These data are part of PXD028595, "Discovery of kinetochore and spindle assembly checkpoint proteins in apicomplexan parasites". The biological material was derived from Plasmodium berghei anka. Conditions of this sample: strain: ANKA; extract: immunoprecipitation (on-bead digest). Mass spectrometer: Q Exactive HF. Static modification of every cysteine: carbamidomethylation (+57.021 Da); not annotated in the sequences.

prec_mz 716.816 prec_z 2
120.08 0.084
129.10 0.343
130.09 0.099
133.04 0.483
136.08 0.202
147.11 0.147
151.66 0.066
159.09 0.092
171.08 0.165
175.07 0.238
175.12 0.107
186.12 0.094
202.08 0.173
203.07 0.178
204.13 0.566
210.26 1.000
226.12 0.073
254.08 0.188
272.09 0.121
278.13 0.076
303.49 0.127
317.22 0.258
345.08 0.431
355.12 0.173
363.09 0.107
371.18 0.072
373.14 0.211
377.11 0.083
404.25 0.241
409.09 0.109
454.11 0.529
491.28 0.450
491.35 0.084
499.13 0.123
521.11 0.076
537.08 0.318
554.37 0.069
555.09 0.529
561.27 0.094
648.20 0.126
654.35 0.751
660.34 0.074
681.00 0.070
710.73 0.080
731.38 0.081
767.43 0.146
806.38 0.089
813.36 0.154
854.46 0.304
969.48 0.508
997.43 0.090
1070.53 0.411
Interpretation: DSCTDSIYSSIGK
Reliability: firm, 99%
Chemical formula: C58H93N15O25S | Calculated monoisotopic mass: 1431.6188 Da | Explained intensity: 53% | Residues whose order the peaks leave open: D1-S2
Fragment ions:
120.08 0.084 <?>
129.10 0.343 <y1-H2O>
130.09 0.099 <y1-NH3>
133.04 0.483 <Imm-C(cam)>
136.08 0.202 <Imm-Y>
147.11 0.147 <y1>
151.66 0.066 <?>
159.09 0.092 <?>
171.08 0.165 <?>
175.07 0.238 <a2>
175.12 0.107 <?>
186.12 0.094 <y2-H2O>
202.08 0.173 <?>
203.07 0.178 <b2>
204.13 0.566 <y2>
210.26 1.000 <?>
226.12 0.073 <?>
254.08 0.188 <?>
272.09 0.121 <?>
278.13 0.076 <?>
303.49 0.127 <?>
317.22 0.258 <y3>
345.08 0.431 <b3-H2O>
355.12 0.173 <?>
363.09 0.107 <b3>
371.18 0.072 <?>
373.14 0.211 <?>
377.11 0.083 <int(CTD)>
404.25 0.241 <y4>
409.09 0.109 <?>
454.11 0.529 <?>
491.28 0.450 <y5>
491.35 0.084 <?>
499.13 0.123 <?>
521.11 0.076 <?>
537.08 0.318 <?>
554.37 0.069 <?>
555.09 0.529 <?>
561.27 0.094 <?>
648.20 0.126 <?>
654.35 0.751 <y6>
660.34 0.074 <?>
681.00 0.070 <?>
710.73 0.080 <?>
731.38 0.081 <?>
767.43 0.146 <y7>
806.38 0.089 <?>
813.36 0.154 <?>
854.46 0.304 <y8>
969.48 0.508 <y9>
997.43 0.090 <?>
1070.53 0.411 <y10>